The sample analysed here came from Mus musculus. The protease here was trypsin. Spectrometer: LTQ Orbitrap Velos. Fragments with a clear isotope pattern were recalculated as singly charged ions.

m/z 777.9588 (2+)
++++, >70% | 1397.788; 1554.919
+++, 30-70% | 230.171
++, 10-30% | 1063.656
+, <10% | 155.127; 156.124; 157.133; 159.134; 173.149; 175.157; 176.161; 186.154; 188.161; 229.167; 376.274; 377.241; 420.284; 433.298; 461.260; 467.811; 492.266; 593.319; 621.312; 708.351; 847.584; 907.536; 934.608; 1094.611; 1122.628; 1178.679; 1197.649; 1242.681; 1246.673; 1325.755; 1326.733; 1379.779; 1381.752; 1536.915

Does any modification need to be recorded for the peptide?
Yes: a TMT 6/10/11-plex tag on the N-terminus, a TMT 6/10/11-plex tag on K6 and a TMT 6/10/11-plex tag on K8.

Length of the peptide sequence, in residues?
8 residues.

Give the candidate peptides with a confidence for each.
(tmt)-FDESGK(tmt)GK(tmt), 0.99

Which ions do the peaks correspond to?
tag ion (230.171), y1 (376.274), b1 (377.241), y2 (433.298), y5^2 (467.811), b2 (492.266), a3 (593.319), b3 (621.312), b4 (708.351), y4 (847.584), y5 (934.608), y6 (1063.656), b6 (1122.628), y7 (1178.679), precursor (1554.919)